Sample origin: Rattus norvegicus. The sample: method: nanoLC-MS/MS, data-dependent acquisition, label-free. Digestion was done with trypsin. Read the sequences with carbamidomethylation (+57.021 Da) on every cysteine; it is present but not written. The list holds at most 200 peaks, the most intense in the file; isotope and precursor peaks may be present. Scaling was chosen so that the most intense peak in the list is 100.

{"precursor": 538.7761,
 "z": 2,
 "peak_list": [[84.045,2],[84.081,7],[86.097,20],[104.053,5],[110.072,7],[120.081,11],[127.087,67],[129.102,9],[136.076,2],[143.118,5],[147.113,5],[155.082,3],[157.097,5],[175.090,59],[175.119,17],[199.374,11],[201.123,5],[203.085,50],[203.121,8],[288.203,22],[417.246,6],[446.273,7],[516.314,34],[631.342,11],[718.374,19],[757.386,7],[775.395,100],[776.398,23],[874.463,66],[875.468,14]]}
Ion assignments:
imm E-18 84.045
imm L/I 86.097
imm M 104.053
int. VG-28 129.102
int. VG 157.097
a2 175.090
y1 175.119
b2 203.085
y2 288.203
y3 417.246
y4 516.314
y5 631.342
y6 718.374
y7-18 757.386
y7 775.395
y7+i 776.398
y8 874.463
y8+i 875.468
Peptide call: AMVGSDVELR
P(correct): 0.99
Modified residues: none
Calculated mass: 1075.5332 Da
Explained intensity: 77%
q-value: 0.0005
Cleavage: one end was not made by the enzyme
Stretches of unproven order: A1-M2